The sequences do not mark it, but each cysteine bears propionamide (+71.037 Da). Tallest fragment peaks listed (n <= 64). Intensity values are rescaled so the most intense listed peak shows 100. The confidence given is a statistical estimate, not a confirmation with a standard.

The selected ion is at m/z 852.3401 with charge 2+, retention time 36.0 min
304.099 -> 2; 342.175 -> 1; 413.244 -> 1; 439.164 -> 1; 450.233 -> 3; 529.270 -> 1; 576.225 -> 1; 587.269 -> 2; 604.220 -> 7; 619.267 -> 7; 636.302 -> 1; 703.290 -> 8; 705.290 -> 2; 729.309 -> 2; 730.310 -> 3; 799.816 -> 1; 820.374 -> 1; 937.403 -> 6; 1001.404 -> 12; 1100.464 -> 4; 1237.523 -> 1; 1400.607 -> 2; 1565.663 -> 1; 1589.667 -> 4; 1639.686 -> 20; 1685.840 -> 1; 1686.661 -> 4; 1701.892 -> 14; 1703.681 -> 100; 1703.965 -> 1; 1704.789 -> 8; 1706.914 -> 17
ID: DMGYHVSMM(ox)ADSTSR
Confidence: weak
Next best: DMGYHVSM(ox)MADSTSR, weak
These differ only in where the modification sits.
From protein: V-type proton ATPase catalytic subunit A (ATP6V1A, P38606)
Protein positions: 339-353
Assignments for the first candidate: 450.233 y4, 636.302 y6, 1001.404 y9, 1100.464 y10, 1237.523 y11, 619.267 y11++, 1400.607 y12, 729.309 y13++, 304.099 b3, 604.220 b5, 703.290 b6, 937.403 y9-CH4SO, 587.269 y11-CH4SO++, 576.225 a5, 1703.681 parent

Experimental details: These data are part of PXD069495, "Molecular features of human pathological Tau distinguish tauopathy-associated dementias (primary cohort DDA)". The origin of the sample is Homo sapiens. Recorded for this sample: material: cerebral cortex; clinical group: chronic traumatic encephalopathy; extract: sarkosyl-insoluble fraction. Digest: trypsin. Mass spectrometer: timsTOF Pro.